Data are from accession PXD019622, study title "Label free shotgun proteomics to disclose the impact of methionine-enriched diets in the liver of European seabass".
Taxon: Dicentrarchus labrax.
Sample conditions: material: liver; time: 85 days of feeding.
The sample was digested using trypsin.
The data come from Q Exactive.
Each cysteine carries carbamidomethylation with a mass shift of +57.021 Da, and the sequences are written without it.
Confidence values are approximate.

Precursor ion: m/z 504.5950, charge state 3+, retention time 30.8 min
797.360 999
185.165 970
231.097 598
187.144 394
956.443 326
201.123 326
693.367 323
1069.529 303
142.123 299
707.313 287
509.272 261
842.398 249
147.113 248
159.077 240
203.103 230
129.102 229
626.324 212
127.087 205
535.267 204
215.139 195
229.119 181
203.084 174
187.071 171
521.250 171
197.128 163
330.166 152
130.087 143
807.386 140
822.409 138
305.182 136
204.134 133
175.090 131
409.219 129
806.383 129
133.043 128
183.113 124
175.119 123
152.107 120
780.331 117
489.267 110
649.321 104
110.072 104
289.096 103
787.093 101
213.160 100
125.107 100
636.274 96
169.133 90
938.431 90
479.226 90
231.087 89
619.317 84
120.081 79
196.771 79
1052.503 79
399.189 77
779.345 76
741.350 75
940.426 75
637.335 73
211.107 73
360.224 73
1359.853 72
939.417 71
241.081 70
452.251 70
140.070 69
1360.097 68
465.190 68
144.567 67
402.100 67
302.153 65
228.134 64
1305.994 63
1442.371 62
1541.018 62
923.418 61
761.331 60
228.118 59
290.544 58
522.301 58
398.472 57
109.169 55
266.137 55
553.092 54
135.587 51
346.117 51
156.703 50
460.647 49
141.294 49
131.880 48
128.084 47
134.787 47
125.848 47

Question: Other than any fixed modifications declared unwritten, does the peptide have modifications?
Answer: No, there is none to report.

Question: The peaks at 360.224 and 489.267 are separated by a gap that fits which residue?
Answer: Taking the difference yields 129.043, in agreement with glutamate (E), residue mass 129.043.

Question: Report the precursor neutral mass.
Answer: 1510.763 Da, the result of (m/z minus 1.00728) times 3.

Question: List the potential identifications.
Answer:
- LTEVINTDHENVK - 99%

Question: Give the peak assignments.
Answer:
a(2): 187.144
y(8): 956.443
y(9): 1069.529
y(7): 842.398
y(1): 147.113
y(1)-H2O: 129.102
y(5): 626.324
y(9) 2+: 535.267
b(2): 215.139
b(2)-H2O: 197.128
int(TEV): 330.166
y(1)-NH3: 130.087
y(4): 489.267
y(11) 2+: 649.321
imm. H: 110.072
y(8)-H2O: 938.431
y(9)-NH3: 1052.503
y(6): 741.350
y(8)-NH3 isotope: 940.426
y(3): 360.224
y(8)-NH3: 939.417

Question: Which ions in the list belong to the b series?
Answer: b2.